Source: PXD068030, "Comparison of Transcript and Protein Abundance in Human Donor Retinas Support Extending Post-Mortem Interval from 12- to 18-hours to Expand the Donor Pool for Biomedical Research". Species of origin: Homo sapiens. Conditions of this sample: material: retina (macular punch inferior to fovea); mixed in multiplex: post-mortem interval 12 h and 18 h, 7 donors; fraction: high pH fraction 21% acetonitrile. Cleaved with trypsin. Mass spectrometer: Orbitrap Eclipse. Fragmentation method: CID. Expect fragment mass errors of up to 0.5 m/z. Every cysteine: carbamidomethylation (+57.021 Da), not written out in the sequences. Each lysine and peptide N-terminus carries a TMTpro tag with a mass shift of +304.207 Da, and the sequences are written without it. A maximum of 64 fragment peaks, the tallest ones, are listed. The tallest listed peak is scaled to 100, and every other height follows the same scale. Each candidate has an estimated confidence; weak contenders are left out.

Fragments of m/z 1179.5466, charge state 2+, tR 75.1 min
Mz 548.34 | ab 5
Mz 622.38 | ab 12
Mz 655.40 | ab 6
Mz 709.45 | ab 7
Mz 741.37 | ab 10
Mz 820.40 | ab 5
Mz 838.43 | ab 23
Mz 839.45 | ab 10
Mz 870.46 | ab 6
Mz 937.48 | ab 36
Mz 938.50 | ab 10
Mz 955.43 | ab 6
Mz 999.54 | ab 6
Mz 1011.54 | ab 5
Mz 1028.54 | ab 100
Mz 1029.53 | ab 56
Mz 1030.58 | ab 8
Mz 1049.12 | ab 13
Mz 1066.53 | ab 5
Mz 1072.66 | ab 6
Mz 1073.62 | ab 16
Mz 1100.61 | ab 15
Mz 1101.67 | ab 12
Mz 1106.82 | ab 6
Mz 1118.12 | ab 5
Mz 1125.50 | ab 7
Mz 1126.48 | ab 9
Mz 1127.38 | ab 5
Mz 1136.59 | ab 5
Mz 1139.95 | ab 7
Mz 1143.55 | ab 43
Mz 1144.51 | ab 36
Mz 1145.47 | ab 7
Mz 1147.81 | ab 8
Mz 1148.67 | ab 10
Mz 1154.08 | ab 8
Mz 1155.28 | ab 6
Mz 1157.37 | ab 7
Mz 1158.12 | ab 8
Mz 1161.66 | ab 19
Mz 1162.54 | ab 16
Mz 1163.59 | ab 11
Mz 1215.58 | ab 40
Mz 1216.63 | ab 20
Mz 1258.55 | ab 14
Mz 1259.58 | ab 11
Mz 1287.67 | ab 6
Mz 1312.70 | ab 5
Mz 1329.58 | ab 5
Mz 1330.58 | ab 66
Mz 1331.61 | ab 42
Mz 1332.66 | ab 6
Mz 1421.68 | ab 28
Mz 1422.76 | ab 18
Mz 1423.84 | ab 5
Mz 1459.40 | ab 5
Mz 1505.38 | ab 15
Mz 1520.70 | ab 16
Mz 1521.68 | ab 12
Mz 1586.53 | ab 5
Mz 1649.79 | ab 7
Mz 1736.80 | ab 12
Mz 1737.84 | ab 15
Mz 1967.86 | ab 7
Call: STESEVYDDGTNTFFWR (99%)
Mods: only the fixed ones
Elemental formula: C99[13C]7H149N23[15N]2O36
Theoretical neutral mass: 2357.0773 Da
Mass error: +0.6 ppm
Backbone bonds with an ion: 9 of 16
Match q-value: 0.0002
Protein match: Phosphatidylserine synthase 2 (PTDSS2, Q9BVG9)
Stretches of unproven order: S1-E3, G10-T11, N12-T13, F14-R17
Fragment matches:
b3	622.38
y4	655.40
b4	709.45
b5-H2O	820.40
b5	838.43
b5+i	839.45
y6	870.46
b6	937.48
b6+i	938.50
y8-NH3	1011.54
y8	1028.54
y8+i	1029.53
a7	1072.66
b7	1100.61
b7+i	1101.67
y9-H2O	1125.50
y9-NH3	1126.48
y9-NH3+i	1127.38
y9	1143.55
y9+i	1144.51
b8	1215.58
b8+i	1216.63
y10	1258.55
y10+i	1259.58
b9-H2O	1312.70
b9	1330.58
b9+i	1331.61
y11	1421.68
y11+i	1422.76
y12	1520.70
y12+i	1521.68
y13	1649.79
y14	1736.80
y14+i	1737.84